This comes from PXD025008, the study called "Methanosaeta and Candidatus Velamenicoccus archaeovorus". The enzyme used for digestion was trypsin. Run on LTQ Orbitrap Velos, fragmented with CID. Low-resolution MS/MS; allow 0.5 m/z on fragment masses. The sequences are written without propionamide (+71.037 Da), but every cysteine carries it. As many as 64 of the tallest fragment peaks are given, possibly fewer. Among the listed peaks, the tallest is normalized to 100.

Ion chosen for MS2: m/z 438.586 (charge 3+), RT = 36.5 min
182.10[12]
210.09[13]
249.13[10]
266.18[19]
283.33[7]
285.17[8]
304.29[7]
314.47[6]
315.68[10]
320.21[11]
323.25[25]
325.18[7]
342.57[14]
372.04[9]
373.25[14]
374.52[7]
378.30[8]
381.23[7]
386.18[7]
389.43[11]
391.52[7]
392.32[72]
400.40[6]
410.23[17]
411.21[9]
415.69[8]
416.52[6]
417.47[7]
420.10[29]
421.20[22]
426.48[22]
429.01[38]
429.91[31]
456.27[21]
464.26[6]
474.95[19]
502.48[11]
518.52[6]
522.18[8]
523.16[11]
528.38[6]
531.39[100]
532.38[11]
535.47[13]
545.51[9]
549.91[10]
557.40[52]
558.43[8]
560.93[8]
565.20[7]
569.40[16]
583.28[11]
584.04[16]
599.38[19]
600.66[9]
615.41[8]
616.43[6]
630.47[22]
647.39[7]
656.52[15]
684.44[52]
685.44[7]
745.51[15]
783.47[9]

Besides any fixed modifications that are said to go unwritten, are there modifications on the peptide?
No, there is none to report.

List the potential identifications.
RIDALDVPSTVK (confidence 99%)

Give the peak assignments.
| m/z | ion |
|---|---|
| 266.18 | y5^2 |
| 315.68 | y6^2 |
| 373.25 | y7^2 |
| 392.32 | b7^2 |
| 456.27 | b4 |
| 523.16 | y10^2 |
| 531.39 | y5 |
| 532.38 | y5 isotope |
| 569.40 | b5 |
| 630.47 | y6 |
| 684.44 | b6 |
| 685.44 | b6 isotope |
| 745.51 | y7 |
| 783.47 | b7 |

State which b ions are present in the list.
b4, b5, b6 and b7.

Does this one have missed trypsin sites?
It contains 1, located after R1.